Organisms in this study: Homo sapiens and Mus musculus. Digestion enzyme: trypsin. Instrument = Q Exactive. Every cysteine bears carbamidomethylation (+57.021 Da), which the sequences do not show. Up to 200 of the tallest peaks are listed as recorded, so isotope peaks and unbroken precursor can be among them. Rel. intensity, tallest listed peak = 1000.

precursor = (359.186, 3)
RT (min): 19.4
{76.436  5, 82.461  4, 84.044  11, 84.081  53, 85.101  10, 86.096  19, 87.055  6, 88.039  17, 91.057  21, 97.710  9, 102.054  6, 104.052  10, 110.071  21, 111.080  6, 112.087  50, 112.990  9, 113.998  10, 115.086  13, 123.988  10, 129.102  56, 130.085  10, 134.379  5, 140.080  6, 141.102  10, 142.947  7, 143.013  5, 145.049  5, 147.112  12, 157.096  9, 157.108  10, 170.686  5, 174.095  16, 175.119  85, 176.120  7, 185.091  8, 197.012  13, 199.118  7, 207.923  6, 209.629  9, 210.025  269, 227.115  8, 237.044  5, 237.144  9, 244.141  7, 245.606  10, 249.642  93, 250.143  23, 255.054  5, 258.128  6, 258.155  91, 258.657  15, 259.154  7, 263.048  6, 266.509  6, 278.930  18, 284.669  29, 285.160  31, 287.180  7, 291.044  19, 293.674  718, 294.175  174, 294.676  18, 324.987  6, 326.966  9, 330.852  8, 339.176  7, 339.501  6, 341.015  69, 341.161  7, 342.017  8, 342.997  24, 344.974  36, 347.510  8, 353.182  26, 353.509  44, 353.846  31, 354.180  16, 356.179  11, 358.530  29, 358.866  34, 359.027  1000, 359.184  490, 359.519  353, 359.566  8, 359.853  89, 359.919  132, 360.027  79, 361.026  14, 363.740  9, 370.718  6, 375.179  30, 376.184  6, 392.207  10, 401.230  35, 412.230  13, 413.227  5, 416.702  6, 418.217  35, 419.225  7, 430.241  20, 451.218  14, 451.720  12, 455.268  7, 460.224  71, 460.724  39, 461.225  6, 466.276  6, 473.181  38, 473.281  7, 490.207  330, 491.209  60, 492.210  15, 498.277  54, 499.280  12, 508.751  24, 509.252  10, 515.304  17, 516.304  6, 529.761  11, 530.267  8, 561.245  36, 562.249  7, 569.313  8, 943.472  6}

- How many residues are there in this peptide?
  Length: 9 residues.

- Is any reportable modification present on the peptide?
  No, nothing to report.

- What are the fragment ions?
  [(88.039, "imm(D)"), (104.052, "imm(M)"), (112.087, "imm(R-NH3)"), (157.096, "internal-PS-CO"), (157.108, "y1-H2O"), (175.119, "y1"), (176.120, "y1 isotope"), (185.091, "internal-PS"), (209.629, "y3^2+"), (227.115, "b2-NH3"), (244.141, "b2"), (245.606, "b4^2+"), (249.642, "y4-NH3^2+"), (250.143, "y4-NH3^2+ isotope"), (258.155, "y4^2+"), (258.657, "y4^2+ isotope"), (284.669, "y5-H2O^2+"), (285.160, "y5-NH3^2+"), (293.674, "y5^2+"), (294.175, "y5^2+ isotope"), (294.676, "y5^2+ 2nd isotope"), (353.182, "prec-H2O^3+"), (353.509, "prec-NH3^3+"), (353.846, "prec-NH3^3+ isotope"), (354.180, "prec-NH3^3+ 2nd isotope"), (359.184, "prec^3+"), (359.519, "prec^3+ isotope"), (359.853, "prec^3+ 2nd isotope"), (375.179, "b3"), (376.184, "b3 isotope"), (412.230, "internal-APSR"), (451.218, "b8^2+"), (451.720, "b8^2+ isotope"), (460.224, "y8^2+"), (460.724, "y8^2+ isotope"), (461.225, "y8^2+ 2nd isotope"), (473.181, "b4-NH3"), (490.207, "b4"), (491.209, "b4 isotope"), (492.210, "b4 2nd isotope"), (498.277, "y4-NH3"), (499.280, "y4-NH3 isotope"), (515.304, "y4"), (516.304, "y4 isotope"), (561.245, "b5"), (562.249, "b5 isotope"), (569.313, "y5-NH3")]

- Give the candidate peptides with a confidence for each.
  RSMDAPSRR
Est. probability: 99%

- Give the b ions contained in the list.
  b2, b3, b4, b5 and b8.

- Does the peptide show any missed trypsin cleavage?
  The missed-cleavage count is 2, with no cut after R1 and R8.